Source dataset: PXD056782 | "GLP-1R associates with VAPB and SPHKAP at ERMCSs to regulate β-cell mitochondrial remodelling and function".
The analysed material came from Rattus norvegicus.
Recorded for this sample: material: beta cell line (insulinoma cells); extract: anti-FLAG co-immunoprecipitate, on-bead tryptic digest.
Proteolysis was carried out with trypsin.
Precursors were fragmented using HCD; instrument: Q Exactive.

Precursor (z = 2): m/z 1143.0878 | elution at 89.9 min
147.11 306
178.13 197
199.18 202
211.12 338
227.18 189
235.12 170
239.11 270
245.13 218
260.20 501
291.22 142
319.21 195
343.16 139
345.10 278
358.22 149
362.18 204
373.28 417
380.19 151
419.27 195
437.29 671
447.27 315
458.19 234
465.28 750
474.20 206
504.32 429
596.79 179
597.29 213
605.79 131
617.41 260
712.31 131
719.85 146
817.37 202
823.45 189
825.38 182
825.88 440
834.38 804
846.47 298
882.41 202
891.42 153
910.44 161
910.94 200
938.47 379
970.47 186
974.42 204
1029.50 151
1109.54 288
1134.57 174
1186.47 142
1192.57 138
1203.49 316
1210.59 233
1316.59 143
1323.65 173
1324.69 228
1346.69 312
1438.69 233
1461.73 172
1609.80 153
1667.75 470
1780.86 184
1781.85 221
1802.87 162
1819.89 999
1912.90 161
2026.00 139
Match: AKPHENFNSDSLVNDIMLLK
How sure: fairly confident, 90%
Theoretical neutral mass: 2284.1522 Da | Precursor error: +3.9 ppm | Cleavages seen: 7 of 19 | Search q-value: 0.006 | Neutral mass: 2284.161 Da | Stretches of unproven order: A1-F7, N8-V13, N14-D15
Peak identities: 147.11: y1, 260.20: y2, 343.16: int(NDI), 358.22: int(IML), 373.28: y3, 504.32: y4, 617.41: y5, 825.88: b15-18^2+, 846.47: y7, 882.41: b16-18^2+, 891.42: b16^2+, 1134.57: precursor-17^2+, 1461.73: y13, 1781.85: b16, 1912.90: b17, 2026.00: b18